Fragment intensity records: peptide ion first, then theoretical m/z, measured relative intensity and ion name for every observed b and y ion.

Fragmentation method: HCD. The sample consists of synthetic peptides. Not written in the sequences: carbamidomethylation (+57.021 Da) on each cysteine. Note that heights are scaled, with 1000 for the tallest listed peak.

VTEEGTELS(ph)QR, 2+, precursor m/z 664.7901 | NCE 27
175.12 = 380 y1
201.12 = 870 b2
303.18 = 670 y2
330.17 = 260 b3
459.21 = 350 b4
470.18 = 350 y3
564.73 = 210 y9²⁺
583.26 = 230 y4
615.26 = 220 y10²⁺
870.37 = 1000 y7
999.41 = 430 y8
1128.46 = 480 y9

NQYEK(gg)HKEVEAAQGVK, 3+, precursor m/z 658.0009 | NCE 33
147.11 = 190 y1
243.11 = 370 b2
246.18 = 40 y2
303.20 = 150 y3
406.17 = 80 b3
431.26 = 50 y4
502.30 = 70 y5
529.80 = 110 y10²⁺
573.34 = 170 y6
586.28 = 50 b8²⁺
598.33 = 130 y11²⁺
702.38 = 270 y7
719.39 = 260 y12²⁺
735.85 = 30 b11²⁺
771.37 = 60 b12²⁺
783.92 = 220 y13²⁺
801.45 = 270 y8
863.91 = 70 b14²⁺
865.45 = 1000 y14²⁺
913.45 = 40 b15²⁺
930.49 = 300 y9
1058.58 = 140 y10
1195.64 = 110 y11

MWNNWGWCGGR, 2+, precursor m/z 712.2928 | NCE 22
175.12 = 30 y1
232.14 = 30 y2
289.16 = 140 y3
318.13 = 440 b2
432.17 = 140 b3
449.19 = 380 y4
546.21 = 190 b4
553.73 = 120 y9²⁺
635.27 = 190 y5
646.77 = 270 y10²⁺
692.29 = 1000 y6
732.29 = 280 b5
789.31 = 20 b6
878.37 = 340 y7
975.39 = 60 b7
992.42 = 290 y8
1106.46 = 620 y9
1135.42 = 20 b8

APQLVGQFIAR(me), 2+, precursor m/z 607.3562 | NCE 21
169.10 = 70 b2
189.13 = 60 y1
260.17 = 70 y2
297.16 = 110 b3
373.26 = 50 y3
402.74 = 20 y7²⁺
410.24 = 350 b4
509.31 = 570 b5
520.32 = 100 y4
523.31 = 240 y9²⁺
566.33 = 70 b6
571.84 = 460 y10²⁺
648.38 = 100 y5
694.39 = 40 b7
705.40 = 1000 y6
804.47 = 480 y7
841.46 = 30 b8
917.56 = 270 y8
954.54 = 60 b9
1025.58 = 30 b10
1045.62 = 130 y9